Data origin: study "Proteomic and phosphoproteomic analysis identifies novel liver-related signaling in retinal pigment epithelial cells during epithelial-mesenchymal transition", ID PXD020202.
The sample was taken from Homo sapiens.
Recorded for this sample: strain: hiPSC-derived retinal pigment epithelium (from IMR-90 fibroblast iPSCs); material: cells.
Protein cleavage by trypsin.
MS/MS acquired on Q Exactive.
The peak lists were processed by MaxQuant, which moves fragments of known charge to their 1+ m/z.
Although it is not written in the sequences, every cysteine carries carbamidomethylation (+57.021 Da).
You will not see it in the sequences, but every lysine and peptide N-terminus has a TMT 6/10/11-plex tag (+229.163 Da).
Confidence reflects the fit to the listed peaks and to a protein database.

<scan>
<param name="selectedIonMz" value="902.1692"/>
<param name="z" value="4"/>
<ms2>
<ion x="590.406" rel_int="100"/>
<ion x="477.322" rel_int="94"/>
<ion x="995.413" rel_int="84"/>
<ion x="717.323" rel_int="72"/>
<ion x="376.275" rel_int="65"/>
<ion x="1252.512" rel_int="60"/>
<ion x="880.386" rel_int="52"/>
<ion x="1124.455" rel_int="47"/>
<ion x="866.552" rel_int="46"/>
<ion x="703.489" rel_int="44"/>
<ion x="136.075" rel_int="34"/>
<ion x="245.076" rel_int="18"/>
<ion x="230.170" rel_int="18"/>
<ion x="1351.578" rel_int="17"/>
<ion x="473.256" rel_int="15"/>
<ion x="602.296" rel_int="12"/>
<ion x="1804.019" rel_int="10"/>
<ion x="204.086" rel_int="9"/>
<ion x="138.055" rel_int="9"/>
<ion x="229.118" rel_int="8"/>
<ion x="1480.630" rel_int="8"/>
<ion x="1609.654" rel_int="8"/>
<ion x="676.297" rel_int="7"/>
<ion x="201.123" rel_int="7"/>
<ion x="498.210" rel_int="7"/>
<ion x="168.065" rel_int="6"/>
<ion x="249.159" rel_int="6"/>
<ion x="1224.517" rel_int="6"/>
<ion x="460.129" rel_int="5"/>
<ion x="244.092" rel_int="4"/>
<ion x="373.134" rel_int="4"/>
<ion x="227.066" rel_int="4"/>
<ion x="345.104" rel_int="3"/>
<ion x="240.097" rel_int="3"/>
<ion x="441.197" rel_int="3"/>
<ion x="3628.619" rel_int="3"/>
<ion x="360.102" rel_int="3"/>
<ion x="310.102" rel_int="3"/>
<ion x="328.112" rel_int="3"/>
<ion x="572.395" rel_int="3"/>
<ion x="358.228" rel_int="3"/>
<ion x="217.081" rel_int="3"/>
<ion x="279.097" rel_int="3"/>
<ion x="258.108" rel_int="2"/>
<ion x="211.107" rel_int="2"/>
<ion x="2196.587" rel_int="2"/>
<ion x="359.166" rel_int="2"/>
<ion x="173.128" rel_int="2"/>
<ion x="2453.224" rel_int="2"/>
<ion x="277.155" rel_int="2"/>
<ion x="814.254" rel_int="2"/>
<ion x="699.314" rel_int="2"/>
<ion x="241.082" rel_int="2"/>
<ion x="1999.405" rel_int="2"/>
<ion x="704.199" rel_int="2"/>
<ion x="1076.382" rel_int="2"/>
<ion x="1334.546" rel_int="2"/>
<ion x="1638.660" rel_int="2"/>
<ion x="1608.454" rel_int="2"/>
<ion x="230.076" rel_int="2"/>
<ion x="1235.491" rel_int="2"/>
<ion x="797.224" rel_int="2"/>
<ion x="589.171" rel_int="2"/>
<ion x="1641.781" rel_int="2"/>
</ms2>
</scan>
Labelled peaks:
376.275,y1 +K
477.322,y2 +T
590.406,y3 +L
703.489,y4 +I
866.552,y5 +Y
358.228,b1 +Q
473.256,b2 +D
602.296,b3 +E
717.323,b4 +D
880.386,b5 +Y
995.413,b6 +D
1124.455,b7 +E
1252.512,b8 +Q
1351.578,b9 +V
1480.630,b10 +E
1609.654,b11 +E
572.395,y3-H2O
699.314,b4-H2O
1235.491,b8-NH3
1334.546,b9-NH3
1224.517,a8
173.128,internal SL-CO
201.123,internal SL
211.107,internal VE-H2O
217.081,internal ES
227.066,internal DE-H2O
229.118,internal VE
230.076,internal DN
240.097,internal EQ-H2O
244.092,internal QD
245.076,internal DE
249.159,internal YI-CO
258.108,internal EQ
277.155,internal YI
279.097,internal DY
345.104,internal DDN
360.102,internal DED
373.134,internal DEQ
460.129,internal DDND
136.075,Y immonium
230.170,tag ion
Interpretation: QDEDYDEQVEESLQDEDDNDVYILTK, firm
Mods: only the fixed ones
Formula: C147[13C]8H235N33[15N]2O63
Error: +0.2 ppm
Matched intensity: 91%
Protein's organism: Homo sapiens
Order not shown by the fragments: S12-V21